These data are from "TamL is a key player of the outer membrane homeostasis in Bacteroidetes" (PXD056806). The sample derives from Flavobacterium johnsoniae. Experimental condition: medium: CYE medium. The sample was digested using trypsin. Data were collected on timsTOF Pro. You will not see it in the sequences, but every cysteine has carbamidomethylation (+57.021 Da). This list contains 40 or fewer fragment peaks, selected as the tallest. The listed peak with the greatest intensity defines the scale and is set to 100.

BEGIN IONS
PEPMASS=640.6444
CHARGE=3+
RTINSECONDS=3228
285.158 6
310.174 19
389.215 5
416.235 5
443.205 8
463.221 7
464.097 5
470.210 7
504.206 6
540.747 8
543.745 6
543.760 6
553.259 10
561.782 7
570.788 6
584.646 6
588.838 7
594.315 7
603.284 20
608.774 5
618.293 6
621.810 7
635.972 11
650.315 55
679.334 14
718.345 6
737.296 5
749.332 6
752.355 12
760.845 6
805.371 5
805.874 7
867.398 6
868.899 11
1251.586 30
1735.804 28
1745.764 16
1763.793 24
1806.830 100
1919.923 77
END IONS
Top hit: LAS[-18.0106]YFDTSKQFPNEYK - weak or IAS[-18.0106]YFDTSKQFPNEYK - weak
The sequence fits with Ile and with Leu.
Observed mass: 1918.911 Da
Annotation (top candidate): 310.174 y2 +YK | 553.259 y4 +NE | 650.315 y5 +P | 463.221 y7^2 +QF | 570.788 y9^2 +SK | 752.355 y12^2 +FDT | 1735.804 y14 +S[-18.0106]Y | 1806.830 y15 +A | 867.398 b8 | 805.874 b14^2 | 561.782 y9-H2O^2 | 1919.923 prec | 504.206 internal PNEY